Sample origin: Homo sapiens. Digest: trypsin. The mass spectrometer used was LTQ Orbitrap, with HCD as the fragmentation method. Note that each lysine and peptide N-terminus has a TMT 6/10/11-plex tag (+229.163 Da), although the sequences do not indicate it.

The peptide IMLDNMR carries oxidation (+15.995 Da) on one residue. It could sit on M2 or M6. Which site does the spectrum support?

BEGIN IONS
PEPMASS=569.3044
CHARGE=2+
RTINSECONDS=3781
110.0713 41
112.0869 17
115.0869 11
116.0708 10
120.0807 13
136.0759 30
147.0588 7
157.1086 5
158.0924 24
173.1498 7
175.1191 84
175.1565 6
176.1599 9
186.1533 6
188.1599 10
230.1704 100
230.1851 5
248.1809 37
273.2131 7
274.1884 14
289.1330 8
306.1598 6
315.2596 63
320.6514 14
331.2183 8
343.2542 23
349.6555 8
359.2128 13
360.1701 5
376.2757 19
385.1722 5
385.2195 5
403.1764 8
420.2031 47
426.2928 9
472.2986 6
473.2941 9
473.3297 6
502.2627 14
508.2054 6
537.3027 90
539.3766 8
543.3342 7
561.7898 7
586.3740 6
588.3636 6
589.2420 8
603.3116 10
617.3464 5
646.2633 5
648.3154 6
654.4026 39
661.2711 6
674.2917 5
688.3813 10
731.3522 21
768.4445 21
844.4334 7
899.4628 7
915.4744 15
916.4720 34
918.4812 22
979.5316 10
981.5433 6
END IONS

The modified site is M2, giving IM[Oxidation]LDNMR. It is M2, and not M6, that fits y(2) at 306.1598, y(3) at 420.2031 and y(5) at 648.3154.

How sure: 0.99
Assigned peaks:
mz,ion
112.0869,R-NH3 immonium
157.1086,y(1)-H2O
158.0924,y(1)-NH3
175.1191,y(1)
230.1704,intact tag
289.1330,y(2)-NH3
306.1598,y(2)
315.2596,a(1)
343.2542,b(1)
403.1764,y(3)-NH3
420.2031,y(3)
426.2928,b(2)-CH4SO
537.3027,precursor-CH4SO²⁺
539.3766,b(3)-CH4SO
648.3154,y(5)
654.4026,b(4)-CH4SO
731.3522,y(6)-CH4SO
768.4445,b(5)-CH4SO